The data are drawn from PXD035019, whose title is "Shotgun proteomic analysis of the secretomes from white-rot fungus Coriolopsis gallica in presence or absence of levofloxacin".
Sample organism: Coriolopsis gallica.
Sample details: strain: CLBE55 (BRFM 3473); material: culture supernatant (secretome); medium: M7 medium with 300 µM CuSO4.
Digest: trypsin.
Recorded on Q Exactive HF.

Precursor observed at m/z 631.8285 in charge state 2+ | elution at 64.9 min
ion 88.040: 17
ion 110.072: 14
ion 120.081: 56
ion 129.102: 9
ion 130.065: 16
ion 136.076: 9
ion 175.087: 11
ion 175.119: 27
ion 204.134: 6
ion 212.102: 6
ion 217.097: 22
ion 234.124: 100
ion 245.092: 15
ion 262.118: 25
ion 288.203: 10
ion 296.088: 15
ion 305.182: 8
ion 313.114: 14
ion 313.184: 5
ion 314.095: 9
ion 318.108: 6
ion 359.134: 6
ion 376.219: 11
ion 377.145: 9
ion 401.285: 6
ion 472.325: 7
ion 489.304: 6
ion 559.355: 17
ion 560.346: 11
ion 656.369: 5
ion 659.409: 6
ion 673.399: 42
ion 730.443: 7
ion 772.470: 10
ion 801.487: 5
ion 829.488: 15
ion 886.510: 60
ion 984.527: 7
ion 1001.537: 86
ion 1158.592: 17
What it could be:
#1 NFDGGVNSAILR | 0.99
PTMs: none | Molecular formula: C54H87N17O18 | Error: +0.8 ppm | Intensity explained: 70% | Cleavage: one end was not made by the enzyme | Order taken from the database: N1-F2
Peak labels:
175.12	y1
288.20	y2
401.29	y3
472.33	y4
559.36	y5
673.40	y6
772.47	y7
829.49	y8
886.51	y9
1001.54	y10
262.12	b2
377.15	b3
656.37	y6-NH3
245.09	b2-NH3
359.13	b3-H2O
234.12	a2
88.04	imm D
120.08	imm F